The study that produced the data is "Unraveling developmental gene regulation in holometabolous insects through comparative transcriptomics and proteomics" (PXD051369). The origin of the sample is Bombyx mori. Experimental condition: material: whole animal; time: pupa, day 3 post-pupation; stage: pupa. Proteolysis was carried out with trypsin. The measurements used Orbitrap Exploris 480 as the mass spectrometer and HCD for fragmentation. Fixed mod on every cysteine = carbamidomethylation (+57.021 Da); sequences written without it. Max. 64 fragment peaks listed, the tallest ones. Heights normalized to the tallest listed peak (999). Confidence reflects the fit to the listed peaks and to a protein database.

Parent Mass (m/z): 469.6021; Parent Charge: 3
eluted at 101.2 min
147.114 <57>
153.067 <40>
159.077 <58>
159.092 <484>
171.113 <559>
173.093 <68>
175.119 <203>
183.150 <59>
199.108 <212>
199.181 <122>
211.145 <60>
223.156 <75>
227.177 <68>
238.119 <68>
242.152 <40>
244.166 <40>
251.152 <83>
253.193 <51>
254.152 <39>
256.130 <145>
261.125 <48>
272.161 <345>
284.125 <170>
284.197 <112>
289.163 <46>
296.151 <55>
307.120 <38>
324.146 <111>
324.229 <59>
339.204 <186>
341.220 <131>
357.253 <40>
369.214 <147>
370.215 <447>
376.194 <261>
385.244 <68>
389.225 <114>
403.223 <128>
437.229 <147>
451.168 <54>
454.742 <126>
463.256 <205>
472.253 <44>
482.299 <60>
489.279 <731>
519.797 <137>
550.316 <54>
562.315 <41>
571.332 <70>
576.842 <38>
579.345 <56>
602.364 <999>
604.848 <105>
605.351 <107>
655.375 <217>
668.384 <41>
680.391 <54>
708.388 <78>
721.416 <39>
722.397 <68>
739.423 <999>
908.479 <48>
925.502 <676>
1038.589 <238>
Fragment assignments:
175.119 y1+ +R
289.163 y2+ +N
376.194 y3+ +S
489.279 y4+ +L
602.364 y5+ +L
739.423 y6+ +H
370.215 y6++
925.502 y7+ +W
463.256 y7++
1038.589 y8+ +L
519.797 y8++
604.848 y10++ +GI
655.375 y11++ +T
199.108 b2+ +PT
256.130 b3+ +G
369.214 b4+ +I
482.299 b5+ +L
668.384 b6+ +W
403.223 b7++ +H
472.253 y4-NH3+
721.416 y6-H2O+
722.397 y6-NH3+
908.479 y7-NH3+
454.742 y7-NH3++
238.119 b3-H2O+
171.113 a2+
341.220 a4+
159.077 internal TG
199.181 internal IL-CO
223.156 internal HL-CO
227.177 internal IL
251.152 internal HL
254.152 internal TGI-H2O
272.161 internal TGI
284.197 internal GIL
296.151 internal WH-CO
324.146 internal WH
385.244 internal TGIL
437.229 internal LWH
550.316 internal ILWH
159.092 immonium W
605.351 y10++ isotope
Suggested sequence: PTGILWHLLSNR
How sure: confident, 99%
Mods: none
Theoretical neutral mass: 1405.7830 Da
Precursor mass error: +1.0 ppm
Bond coverage: 11 of 11
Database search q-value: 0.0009
From protein: Methenyltetrahydrofolate synthase domain-containing protein (A0A8R2AK25)
Organism: Bombyx mori
Observed mass: 1405.784 Da